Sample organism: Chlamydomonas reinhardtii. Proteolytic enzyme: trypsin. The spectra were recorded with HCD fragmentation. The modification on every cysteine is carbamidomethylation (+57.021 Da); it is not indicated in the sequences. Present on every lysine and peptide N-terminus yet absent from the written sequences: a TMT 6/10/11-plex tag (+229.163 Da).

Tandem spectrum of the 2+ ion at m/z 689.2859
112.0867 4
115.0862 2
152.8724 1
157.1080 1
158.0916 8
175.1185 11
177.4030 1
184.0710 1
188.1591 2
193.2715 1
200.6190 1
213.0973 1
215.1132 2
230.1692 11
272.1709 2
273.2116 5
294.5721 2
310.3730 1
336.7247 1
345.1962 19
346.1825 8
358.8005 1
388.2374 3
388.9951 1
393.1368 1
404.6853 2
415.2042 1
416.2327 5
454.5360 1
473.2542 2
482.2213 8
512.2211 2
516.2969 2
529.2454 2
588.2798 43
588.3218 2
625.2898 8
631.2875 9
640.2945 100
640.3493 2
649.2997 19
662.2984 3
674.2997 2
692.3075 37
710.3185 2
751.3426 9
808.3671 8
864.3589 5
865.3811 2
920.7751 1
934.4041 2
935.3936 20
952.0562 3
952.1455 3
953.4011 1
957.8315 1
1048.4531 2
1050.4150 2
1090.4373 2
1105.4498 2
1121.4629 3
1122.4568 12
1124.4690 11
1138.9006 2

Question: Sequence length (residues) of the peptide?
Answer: Residues: 12.

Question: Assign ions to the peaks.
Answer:
| m/z | ion |
|---|---|
| 112.0867 | imm. R-NH3 |
| 157.1080 | y1-H2O |
| 158.0916 | y1-NH3 |
| 175.1185 | y1 |
| 215.1132 | y2-NH3 |
| 230.1692 | whole tag |
| 345.1962 | b1 |
| 346.1825 | y4 |
| 388.2374 | a2 |
| 393.1368 | int(GDYG) |
| 415.2042 | y5-H3PO4 |
| 416.2327 | b2 |
| 473.2542 | b3 |
| 529.2454 | y7-H3PO4 |
| 588.2798 | b4 |
| 640.2945 | precursor-H3PO4++ |
| 692.3075 | y8-H3PO4 |
| 751.3426 | b5 |
| 808.3671 | b6 |
| 864.3589 | y10-H3PO4 |
| 865.3811 | b7 |
| 934.4041 | b8-H3PO4 |
| 935.3936 | y11-H3PO4 |
| 1048.4531 | b10-H3PO4 |

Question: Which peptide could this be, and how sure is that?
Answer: DAGDYGGS(ph)GGGR (confidence 0.99)

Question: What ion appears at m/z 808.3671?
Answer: The peak at m/z 808.3671 is assigned to b6, which represents the first 6 residues (DAGDYG), charge 1+.

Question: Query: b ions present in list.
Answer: b1, b2, b3, b4, b5, b6 and b7.